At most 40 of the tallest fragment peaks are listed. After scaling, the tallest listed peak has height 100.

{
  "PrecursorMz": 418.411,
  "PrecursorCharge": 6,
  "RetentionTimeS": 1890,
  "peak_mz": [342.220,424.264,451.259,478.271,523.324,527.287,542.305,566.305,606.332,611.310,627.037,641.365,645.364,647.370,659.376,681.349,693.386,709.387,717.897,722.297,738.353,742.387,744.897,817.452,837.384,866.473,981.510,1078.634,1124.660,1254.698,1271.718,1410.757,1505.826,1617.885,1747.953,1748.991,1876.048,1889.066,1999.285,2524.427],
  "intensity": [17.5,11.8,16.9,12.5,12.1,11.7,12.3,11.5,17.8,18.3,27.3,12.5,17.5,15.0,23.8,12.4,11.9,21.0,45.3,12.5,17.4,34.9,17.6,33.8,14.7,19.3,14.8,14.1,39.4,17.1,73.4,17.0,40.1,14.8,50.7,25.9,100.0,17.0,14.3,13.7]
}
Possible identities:
1) GFVKVVKNKAYFKRYQVKFR | 90%
Modified residues: none
Calculated monoisotopic mass: 2504.4532 Da
Intensity explained: 47%
Bond coverage: 7 of 19
Protein: Large ribosomal subunit protein uL18 (RPL5, P46777)
Organism: Homo sapiens
Observed mass: 2504.422 Da
Order not shown by the fragments: G1-V6, K13-R20
Ions assigned:
1124.66,y8
1271.72,y9
717.90,y10^2
1505.83,y11
817.45,y12^2
1747.95,y13
1876.05,y14
1254.70,y9-NH3
709.39,y10-NH3^2
744.90,y11-NH3^2

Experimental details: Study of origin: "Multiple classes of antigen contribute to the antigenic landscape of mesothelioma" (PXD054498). The sample under study is from Homo sapiens. Experimental condition: material: pleural effusion cells; clinical group: epithelioid malignant pleural mesothelioma; extract: HLA class I peptides (W6/32 immunoprecipitation). The analysis was done without digesting the sample with a protease. The instrument was Bruker Daltonics timsTOF series.